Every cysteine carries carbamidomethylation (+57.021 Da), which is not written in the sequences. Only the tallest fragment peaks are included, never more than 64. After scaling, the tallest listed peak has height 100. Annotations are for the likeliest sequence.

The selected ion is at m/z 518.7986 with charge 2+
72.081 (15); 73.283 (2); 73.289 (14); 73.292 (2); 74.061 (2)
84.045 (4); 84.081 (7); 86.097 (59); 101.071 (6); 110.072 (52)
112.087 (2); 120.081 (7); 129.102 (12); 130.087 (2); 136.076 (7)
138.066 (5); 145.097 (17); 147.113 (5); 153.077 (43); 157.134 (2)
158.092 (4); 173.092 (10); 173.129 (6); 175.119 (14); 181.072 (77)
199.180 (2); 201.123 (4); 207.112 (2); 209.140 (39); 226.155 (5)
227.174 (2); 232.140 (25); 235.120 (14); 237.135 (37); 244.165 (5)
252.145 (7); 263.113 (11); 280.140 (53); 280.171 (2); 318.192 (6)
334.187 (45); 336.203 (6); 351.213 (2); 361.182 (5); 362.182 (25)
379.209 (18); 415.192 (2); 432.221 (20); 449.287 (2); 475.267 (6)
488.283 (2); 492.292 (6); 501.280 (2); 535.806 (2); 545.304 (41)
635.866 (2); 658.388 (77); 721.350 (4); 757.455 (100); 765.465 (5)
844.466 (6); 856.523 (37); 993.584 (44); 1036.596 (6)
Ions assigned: 175.12 (y1 +R), 232.14 (y2 +G), 361.18 (y3 +E), 432.22 (y4 +A), 545.30 (y5 +L), 658.39 (y6 +L), 757.46 (y7 +V), 856.52 (y8 +V), 181.07 (b1 +(carb)-H), 280.14 (b2 +V), 379.21 (b3 +V), 492.29 (b4 +L), 158.09 (y1-NH3), 415.19 (y4-NH3), 844.47 (b8-H2O), 153.08 (a1), 252.15 (a2), 351.21 (a3), 1036.60 (precursor), 199.18 (LL-CO internal), 227.17 (LL internal), 72.08 (imm. V), 84.05 (imm. E-H2O), 86.10 (imm. L/I), 110.07 (imm. H), 112.09 (imm. R-NH3)
Best hit: (carb)-HVVLLAEGR (90%)
PTMs: carbamylation on the N-terminus | Elemental formula: C45H77N15O13 | Monoisotopic mass: 1035.5825 Da | Error: +0.1 ppm | Cleavages seen: 8 of 8 | Protein match: Adenosylhomocysteinase (NEMVEDRAFT_v1g234207, A7RME1) | Protein positions: 337-345 | Observed mass: 1035.583 Da | Order not fixed by the main ion series: none

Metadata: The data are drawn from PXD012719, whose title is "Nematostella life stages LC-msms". The sample was sourced from Nematostella vectensis. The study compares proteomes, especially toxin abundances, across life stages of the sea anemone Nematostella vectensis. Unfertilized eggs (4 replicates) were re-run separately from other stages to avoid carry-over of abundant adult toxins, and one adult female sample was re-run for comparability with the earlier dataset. Proteins were subjected to digestion with trypsin. The mass spectrometer used for acquisition was Q Exactive. Fragment peaks have been charge-reduced to 1+ wherever their charge could be determined.